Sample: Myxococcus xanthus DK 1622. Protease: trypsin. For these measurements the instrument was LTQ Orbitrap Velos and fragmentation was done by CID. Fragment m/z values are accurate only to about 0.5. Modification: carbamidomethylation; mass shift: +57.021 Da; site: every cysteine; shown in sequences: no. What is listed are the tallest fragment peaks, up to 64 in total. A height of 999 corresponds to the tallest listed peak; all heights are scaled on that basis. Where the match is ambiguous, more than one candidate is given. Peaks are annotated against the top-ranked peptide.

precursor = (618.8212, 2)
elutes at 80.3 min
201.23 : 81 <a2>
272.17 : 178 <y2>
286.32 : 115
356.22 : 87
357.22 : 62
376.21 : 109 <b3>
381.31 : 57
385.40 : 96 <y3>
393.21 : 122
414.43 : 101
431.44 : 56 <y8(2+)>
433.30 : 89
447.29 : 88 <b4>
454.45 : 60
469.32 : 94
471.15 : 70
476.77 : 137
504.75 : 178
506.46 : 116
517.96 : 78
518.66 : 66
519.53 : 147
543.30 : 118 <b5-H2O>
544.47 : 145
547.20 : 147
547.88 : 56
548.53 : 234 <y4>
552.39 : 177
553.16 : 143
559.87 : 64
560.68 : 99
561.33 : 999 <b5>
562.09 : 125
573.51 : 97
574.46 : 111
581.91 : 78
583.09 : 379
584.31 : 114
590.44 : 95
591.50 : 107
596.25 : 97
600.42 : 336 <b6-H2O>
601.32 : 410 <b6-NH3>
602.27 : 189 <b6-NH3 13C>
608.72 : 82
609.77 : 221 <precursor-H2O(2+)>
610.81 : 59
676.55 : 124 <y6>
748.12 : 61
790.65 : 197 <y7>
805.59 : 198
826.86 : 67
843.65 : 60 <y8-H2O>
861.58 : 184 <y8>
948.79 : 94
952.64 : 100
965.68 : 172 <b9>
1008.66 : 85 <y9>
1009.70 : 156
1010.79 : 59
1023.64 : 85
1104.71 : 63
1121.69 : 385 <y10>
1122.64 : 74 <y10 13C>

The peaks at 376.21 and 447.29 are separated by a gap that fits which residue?
It works out to 71.08, which fits alanine (A) (residue mass 71.04).

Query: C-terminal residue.
Proline, P.

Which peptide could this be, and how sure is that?
DLFANGAYLRP, very high, 98%